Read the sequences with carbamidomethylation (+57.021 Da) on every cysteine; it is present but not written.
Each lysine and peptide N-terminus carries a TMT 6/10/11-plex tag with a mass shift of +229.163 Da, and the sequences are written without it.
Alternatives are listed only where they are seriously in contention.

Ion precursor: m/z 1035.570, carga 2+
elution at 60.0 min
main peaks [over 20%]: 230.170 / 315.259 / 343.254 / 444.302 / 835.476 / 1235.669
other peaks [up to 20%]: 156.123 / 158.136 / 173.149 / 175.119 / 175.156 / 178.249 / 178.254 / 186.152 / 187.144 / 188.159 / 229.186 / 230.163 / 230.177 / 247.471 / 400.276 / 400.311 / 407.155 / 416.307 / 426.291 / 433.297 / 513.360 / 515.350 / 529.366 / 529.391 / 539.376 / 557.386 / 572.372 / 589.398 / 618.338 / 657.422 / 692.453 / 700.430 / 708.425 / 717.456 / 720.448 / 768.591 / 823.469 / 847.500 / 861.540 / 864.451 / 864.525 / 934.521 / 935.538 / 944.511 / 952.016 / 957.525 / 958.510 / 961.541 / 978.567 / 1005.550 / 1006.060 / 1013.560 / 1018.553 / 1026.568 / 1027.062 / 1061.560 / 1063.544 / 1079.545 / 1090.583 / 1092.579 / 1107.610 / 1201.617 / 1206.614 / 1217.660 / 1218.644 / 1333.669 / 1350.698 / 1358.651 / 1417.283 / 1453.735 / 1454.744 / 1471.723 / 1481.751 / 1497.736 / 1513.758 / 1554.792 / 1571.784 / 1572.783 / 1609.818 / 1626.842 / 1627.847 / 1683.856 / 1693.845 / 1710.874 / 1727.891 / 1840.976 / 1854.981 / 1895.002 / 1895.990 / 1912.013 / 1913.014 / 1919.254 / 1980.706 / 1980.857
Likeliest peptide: ITIYDQENFQGKR [near certain]
Modifications: only the fixed ones
Calculated monoisotopic mass: 2069.1311 Da
Intensity explained: 75%
Measured neutral mass: 2069.125 Da
Order taken from the database: G11-K12
Peaks accounted for:
  175.119 y1
  230.170 intact tag
  315.259 a1
  343.254 b1
  407.155 internal YDQ
  416.307 a2
  426.291 b2-H2O
  444.302 b2
  515.350 y2-NH3
  529.391 a3
  539.376 b3-H2O
  557.386 b3
  572.372 y3-NH3
  589.398 y3
  618.338 y8²⁺
  692.453 a4
  700.430 y4-NH3
  717.456 y4
  720.448 b4
  835.476 b5
  847.500 y5-NH3
  864.451 y12²⁺
  864.525 y5
  961.541 y6-NH3
  978.567 y6
  1026.568 parent-H2O²⁺
  1027.062 parent-NH3²⁺
  1090.583 y7-NH3
  1092.579 b7
  1107.610 y7
  1206.614 b8
  1217.660 y8-H2O
  1218.644 y8-NH3
  1235.669 y8
  1333.669 y9-NH3
  1350.698 y9
  1453.735 a10
  1454.744 a10 isotope
  1481.751 b10
  1513.758 y10
  1609.818 y11-NH3
  1626.842 y11
  1627.847 y11 isotope
  1710.874 y12-NH3
  1727.891 y12

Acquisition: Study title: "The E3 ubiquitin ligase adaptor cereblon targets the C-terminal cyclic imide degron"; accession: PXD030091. Species listed for the study: Homo sapiens and Bos taurus. The study maps C-terminal cyclic imide post-translational modifications in proteins and tests whether the E3 ligase adaptor cereblon recognises them as degrons. Proteomes of tissues (red blood cells, bovine lens) and human cell lines were profiled by TMT-labelled quantitative proteomics to see how cereblon regulates these modifications globally. Recorded for this sample: material: eye lens; extract: tryptic peptides, high-pH reversed-phase fraction; fraction: 4. Digestion: trypsin. Spectra from Orbitrap Fusion Lumos, fragmentation method HCD.